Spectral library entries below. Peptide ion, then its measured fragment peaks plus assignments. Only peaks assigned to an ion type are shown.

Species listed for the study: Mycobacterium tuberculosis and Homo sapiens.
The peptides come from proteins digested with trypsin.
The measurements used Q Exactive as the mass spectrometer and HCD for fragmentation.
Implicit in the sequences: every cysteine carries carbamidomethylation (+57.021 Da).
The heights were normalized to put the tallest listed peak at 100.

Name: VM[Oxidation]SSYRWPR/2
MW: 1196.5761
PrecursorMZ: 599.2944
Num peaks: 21
112.087 3 Imm-R-17
136.075 2 Imm-Y
157.108 1 y1-18
158.092 4 y1-17
175.119 18 y1
183.113 4 b2-64
247.111 1 b2
255.145 2 y2-17
272.171 4 y2
389.209 1 y5^2
432.726 3 y6^2
441.223 1 y3-17
458.250 4 y3
476.242 4 y7^2
567.295 100 prec-64^2
597.325 2 y4-17
676.340 3 b6-64
760.389 2 y5-17
847.420 3 y6-17
934.451 9 y7-17
951.479 1 y7
Probability: 99%

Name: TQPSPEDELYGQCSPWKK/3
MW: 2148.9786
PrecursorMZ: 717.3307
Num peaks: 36
101.071 22 Imm-Q
102.055 10 Imm-E
129.102 68 y1-18
130.086 17 y1-17
133.043 16 Imm-C(cam)
136.075 74 Imm-Y
147.113 34 y1
159.091 18 Imm-W
202.118 10 a2
212.102 16 b2-18
213.087 13 b2-17
230.113 100 b2
275.207 23 y2
342.128 68 PED internal
411.186 11 PSPE internal
412.233 29 PWK internal
461.285 11 y3
471.171 46 PEDE internal
526.211 17 PSPED internal
558.339 53 y4
584.254 27 PEDEL internal
645.374 19 y5
655.253 12 PSPEDE internal
755.848 11 y12^2
805.399 25 y6
860.385 10 y14-17^2
868.899 49 y14^2
869.399 75 y14^2 M+1
912.411 14 y15^2
912.918 22 y15^2 M+1
960.942 24 y16^2
961.443 31 y16^2 M+1
990.479 71 y8
1153.544 65 y9
1266.618 17 y10
1395.658 11 y11
Probability: 99%